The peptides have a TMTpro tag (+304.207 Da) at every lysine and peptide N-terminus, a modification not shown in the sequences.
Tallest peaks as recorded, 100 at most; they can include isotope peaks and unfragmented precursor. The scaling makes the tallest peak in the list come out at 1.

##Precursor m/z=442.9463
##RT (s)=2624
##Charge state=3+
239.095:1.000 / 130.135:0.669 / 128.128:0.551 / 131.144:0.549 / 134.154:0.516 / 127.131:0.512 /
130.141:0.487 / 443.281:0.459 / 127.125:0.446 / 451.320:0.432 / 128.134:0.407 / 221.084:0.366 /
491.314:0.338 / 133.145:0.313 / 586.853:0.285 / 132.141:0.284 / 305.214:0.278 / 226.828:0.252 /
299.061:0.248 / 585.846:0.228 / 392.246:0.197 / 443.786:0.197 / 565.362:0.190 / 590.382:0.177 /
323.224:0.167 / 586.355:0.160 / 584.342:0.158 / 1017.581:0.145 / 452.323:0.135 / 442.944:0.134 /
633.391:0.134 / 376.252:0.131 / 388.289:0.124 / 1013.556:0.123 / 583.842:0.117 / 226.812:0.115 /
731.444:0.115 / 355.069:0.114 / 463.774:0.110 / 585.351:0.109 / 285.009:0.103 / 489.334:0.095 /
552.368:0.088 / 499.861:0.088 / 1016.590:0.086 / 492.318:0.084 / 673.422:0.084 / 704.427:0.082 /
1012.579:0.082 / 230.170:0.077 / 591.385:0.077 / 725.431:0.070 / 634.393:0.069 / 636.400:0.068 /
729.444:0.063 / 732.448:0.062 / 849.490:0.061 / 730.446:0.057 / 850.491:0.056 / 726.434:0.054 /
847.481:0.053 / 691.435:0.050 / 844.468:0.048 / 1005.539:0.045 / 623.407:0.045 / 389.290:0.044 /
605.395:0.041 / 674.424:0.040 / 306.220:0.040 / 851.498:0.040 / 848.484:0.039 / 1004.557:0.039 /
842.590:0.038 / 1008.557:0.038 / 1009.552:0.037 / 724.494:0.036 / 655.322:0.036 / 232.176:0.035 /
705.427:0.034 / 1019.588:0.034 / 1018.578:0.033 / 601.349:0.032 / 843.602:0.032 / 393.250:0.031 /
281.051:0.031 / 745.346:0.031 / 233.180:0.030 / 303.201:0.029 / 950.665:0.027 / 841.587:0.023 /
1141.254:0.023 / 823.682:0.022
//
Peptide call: SVVTANK [high]
Mods: only the fixed ones; Monoisotopic mass: 1325.8164 Da; Error: +0.5 ppm; Bonds covered: 6 of 6; Source protein: Cytochrome c domain-containing protein (Bd2529, Q6MK81); Protein positions: 172-178; Stretches of unproven order: none
Ion assignments:
m/z 127.125: reporter
m/z 127.131: reporter
m/z 128.128: reporter
m/z 128.134: reporter
m/z 130.135: reporter
m/z 130.141: reporter
m/z 131.144: reporter
m/z 132.141: reporter
m/z 133.145: reporter
m/z 134.154: reporter
m/z 305.214: cleaved tag
m/z 306.220: cleaved tag isotope
m/z 392.246: b1
m/z 393.250: b1 isotope
m/z 442.944: p+++
m/z 451.320: y1
m/z 452.323: y1 isotope
m/z 491.314: b2
m/z 492.318: b2 isotope
m/z 565.362: y2
m/z 590.382: b3
m/z 591.385: b3 isotope
m/z 636.400: y3
m/z 673.422: b4-H2O
m/z 674.424: b4-H2O isotope
m/z 691.435: b4

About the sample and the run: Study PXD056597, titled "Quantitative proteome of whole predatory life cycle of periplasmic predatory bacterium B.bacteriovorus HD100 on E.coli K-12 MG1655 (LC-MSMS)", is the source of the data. This one is from Bdellovibrio bacteriovorus HD100. Sample details: strain: HD100 and K-12 MG1655; material: cell pellet; genotype: wild type; medium: Ca/HEPES buffer. Protease: trypsin. Note that the instrument was Orbitrap Fusion Lumos.